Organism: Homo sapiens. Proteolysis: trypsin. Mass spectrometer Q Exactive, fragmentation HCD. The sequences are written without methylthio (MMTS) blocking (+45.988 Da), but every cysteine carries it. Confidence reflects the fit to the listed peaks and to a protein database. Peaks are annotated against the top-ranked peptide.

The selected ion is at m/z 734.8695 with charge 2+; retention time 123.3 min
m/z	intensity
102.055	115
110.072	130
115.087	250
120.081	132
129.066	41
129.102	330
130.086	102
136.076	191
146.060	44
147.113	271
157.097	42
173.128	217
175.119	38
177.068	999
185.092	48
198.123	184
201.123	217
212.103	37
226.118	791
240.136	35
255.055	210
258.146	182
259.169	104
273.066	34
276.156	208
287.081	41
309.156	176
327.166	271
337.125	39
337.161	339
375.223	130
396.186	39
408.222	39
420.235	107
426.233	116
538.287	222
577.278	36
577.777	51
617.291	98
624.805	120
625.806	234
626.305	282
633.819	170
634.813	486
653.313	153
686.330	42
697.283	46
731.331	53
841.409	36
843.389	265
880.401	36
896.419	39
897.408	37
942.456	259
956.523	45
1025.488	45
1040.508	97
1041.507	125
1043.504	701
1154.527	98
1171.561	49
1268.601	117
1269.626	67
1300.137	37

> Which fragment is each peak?
y1 +K at 147.113; y2 +E at 276.156; y3 +V at 375.223; y4 +Y at 538.287; y5 +D at 653.313; y6 +W[Trp->Kynurenin] at 843.389; y7 +V at 942.456; y8 +T at 1043.504; y9 +Q at 1171.561; y10(2+) +P at 634.813; b2 +IS at 201.123; b4 +PQ at 426.233; y1-H2O at 129.102; y1-NH3 at 130.086; y2-H2O at 258.146; y8-H2O at 1025.488; y9-NH3 at 1154.527; y9-H2O(2+) at 577.278; y9-NH3(2+) at 577.777; y10-H2O(2+) at 625.806; b4-H2O at 408.222; a2 at 173.128; internal SP-CO at 157.097; internal SP at 185.092; internal PQ-CO at 198.123; internal PQ at 226.118; internal PQT-H2O at 309.156; internal PQT at 327.166; internal PQTVW[Trp->Kynurenin]D at 731.331; Imm-E at 102.055; Imm-Y at 136.076; y10-H2O(2+)+i at 626.305

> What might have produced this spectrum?
ISPQTVW[Trp->Kynurenin]DYVEK, 90%

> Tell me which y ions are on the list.
y1, y2, y3, y4, y5, y6, y7, y8, y9 and y10.

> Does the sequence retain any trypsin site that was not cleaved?
Zero.

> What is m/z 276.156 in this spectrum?
The signal at m/z 276.156 is annotated y2: the last 2 residues (EK), charge 1+.

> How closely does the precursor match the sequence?
The m/z should be 734.8696 in theory, so the error is -0.1 ppm.